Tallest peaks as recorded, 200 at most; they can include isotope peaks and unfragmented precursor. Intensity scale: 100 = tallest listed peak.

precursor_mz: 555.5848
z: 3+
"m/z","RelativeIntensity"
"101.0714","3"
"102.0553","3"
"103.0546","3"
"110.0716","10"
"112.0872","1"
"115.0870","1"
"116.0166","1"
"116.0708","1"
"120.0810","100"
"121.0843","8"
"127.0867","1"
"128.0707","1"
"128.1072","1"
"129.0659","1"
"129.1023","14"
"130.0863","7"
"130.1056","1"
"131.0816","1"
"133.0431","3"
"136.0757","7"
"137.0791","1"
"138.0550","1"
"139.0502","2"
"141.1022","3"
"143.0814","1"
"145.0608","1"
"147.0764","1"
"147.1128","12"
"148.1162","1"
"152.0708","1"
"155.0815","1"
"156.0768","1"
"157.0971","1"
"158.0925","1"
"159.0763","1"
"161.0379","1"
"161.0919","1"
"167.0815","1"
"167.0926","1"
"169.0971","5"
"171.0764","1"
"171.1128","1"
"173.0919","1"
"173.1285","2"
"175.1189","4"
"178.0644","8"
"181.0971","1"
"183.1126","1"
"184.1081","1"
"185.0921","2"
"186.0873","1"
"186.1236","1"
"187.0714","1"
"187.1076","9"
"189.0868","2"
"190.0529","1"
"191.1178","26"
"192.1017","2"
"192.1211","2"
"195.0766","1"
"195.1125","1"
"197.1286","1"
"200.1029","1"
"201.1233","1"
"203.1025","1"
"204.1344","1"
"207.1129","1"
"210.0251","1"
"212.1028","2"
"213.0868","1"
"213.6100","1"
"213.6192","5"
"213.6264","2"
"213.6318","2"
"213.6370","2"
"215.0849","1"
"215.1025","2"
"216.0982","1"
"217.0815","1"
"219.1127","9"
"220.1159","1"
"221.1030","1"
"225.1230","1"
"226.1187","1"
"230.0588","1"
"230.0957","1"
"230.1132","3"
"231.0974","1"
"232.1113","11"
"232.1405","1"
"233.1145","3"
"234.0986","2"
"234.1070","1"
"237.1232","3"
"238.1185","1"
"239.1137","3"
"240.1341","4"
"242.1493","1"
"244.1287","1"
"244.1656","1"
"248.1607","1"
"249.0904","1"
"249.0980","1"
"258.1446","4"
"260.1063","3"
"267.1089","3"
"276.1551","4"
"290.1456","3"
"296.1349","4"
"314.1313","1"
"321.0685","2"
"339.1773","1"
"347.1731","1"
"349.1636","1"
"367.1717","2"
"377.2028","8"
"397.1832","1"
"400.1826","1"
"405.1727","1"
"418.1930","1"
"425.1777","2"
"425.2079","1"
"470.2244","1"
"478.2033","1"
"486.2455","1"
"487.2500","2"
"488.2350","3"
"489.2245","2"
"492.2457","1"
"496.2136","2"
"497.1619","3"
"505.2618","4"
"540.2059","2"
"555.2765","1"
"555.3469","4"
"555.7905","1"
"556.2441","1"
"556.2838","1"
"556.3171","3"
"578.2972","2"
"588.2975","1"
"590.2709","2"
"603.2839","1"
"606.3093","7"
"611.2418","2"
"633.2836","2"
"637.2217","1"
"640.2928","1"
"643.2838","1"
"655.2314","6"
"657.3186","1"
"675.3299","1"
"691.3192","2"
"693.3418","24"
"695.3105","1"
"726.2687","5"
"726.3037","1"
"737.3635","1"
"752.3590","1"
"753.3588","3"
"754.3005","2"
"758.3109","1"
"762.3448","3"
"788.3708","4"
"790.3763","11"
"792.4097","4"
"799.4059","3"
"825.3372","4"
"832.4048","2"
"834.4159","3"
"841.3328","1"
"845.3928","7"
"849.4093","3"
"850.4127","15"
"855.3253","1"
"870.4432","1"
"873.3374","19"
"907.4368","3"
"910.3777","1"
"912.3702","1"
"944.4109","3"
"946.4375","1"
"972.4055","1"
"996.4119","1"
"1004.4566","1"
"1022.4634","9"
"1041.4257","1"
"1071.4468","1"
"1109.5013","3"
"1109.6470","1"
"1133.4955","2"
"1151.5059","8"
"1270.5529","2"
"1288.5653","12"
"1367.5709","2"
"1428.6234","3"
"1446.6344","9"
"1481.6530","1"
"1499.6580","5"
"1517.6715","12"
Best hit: FAGTHEDDVSTQTEK, confident, 99%
PTMs: none; Error: +0.0 ppm; Bond coverage: 12 of 14
Interpreted peaks:
120.0810,immonium F
191.1178,a2+
693.3418,y6+
873.3374,b8+
129.1023,y1-H2O+
147.1128,y1+
1517.6715,y14+
110.0716,immonium H
1022.4634,y9+
219.1127,b2+
187.1076,internal VS
1446.6344,y13+
1151.5059,y10+
121.0843,immonium F isotope
377.2028,y3+
606.3093,y5+
130.0863,y1-NH3+
169.0971,internal VS-H2O
1499.6580,y14-H2O+
792.4097,y7+
276.1551,y2+
258.1446,y2-H2O+
296.1349,internal GTH
505.2618,y4+
101.0714,immonium Q
907.4368,y8+
944.4109,a9+
239.1137,internal TH
497.1619,internal HEDD
102.0553,immonium E
488.2350,y4-NH3+
267.1089,internal HE
230.1132,internal TQ
1428.6234,y13-H2O+
192.1211,a2+ isotope
425.1777,internal GTHE
212.1028,internal TQ-H2O
487.2500,y4-H2O+
189.0868,internal ST
367.1717,internal AGTH
1133.4955,y10-H2O+
215.1025,internal DV
972.4055,b9+
129.0659,internal AG
213.0868,internal TE-H2O
675.3299,y6-H2O+
148.1162,y1+ isotope
231.0974,internal TE
159.0763,internal GT
588.2975,y5-H2O+
131.0816,internal GT-CO
220.1159,b2+ isotope
418.1930,internal STQT
1041.4257,b10-H2O+
244.1287,y4-H2O++
249.0980,internal HE-H2O
161.0919,internal ST-CO
171.0764,internal ST-H2O
1004.4566,y9-H2O+
758.3109,b7+
855.3253,b8-H2O+
130.1056,y1-H2O+ isotope
643.2838,b6+
347.1731,y6++
221.1030,internal TH-H2O
203.1025,internal TE-CO

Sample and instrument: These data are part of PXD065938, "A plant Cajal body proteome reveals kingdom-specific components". The specimen is from Nicotiana benthamiana. Sample details: material: leaf; extract: streptavidin-enriched biotinylated proteins; treatment: biotin labelling; method: Q Exactive HF, top7; pooled peak list. The proteins underwent trypsin digestion. Charge deconvolution was applied to those fragments whose charge was readable.